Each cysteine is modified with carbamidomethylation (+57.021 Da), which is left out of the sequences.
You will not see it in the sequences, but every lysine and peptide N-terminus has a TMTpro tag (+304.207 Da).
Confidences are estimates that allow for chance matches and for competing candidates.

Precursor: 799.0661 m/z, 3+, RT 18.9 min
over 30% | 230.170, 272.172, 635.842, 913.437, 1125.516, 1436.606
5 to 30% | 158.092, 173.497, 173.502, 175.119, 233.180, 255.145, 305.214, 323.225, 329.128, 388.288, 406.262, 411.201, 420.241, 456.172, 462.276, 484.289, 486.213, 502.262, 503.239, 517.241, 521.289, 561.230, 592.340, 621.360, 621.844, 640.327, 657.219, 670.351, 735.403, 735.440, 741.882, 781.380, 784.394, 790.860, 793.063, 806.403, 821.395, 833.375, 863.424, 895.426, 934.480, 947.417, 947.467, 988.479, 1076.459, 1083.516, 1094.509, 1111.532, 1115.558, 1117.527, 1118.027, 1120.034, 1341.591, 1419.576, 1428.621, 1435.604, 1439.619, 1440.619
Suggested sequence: DKDSSEPDENPATEPR [very strong, 99%]
Precursor mass error: -1.3 ppm; Bonds covered: 10 of 15; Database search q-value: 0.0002; Observed mass: 2394.176 Da; Order taken from the database: K2-D3, S5-E6, P7-D8, P11-A12, T13-E14
Fragment annotation:
* 158.092 = y1-NH3
* 175.119 = y1
* 255.145 = y2-NH3
* 272.172 = y2
* 305.214 = cleaved tag
* 420.241 = b1
* 456.172 = internal-PDEN
* 484.289 = b3^2+
* 502.262 = y4
* 635.842 = b6^2+
* 670.351 = y6
* 741.882 = b8^2+
* 784.394 = y7
* 793.063 = precursor-H2O^3+
* 806.403 = b9^2+
* 863.424 = b10^2+
* 895.426 = y8-H2O
* 913.437 = y8
* 947.467 = b12^2+
* 988.479 = y15^2+
* 1125.516 = y10
* 1341.591 = y12
* 1428.621 = y13
Likely also present: TDENGLCPACR (2+, m/z 798.88): y4 503.239, b2 521.289, b5 821.395, y7 833.375, b6 934.480, y8 947.417, y9 1076.459, b7 1094.509

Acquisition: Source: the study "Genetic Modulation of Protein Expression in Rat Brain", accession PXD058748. Biological source: Rattus norvegicus. Conditions of this sample: material: whole brain. The proteins underwent trypsin digestion. The spectra come from Orbitrap Fusion, and fragmentation was by HCD.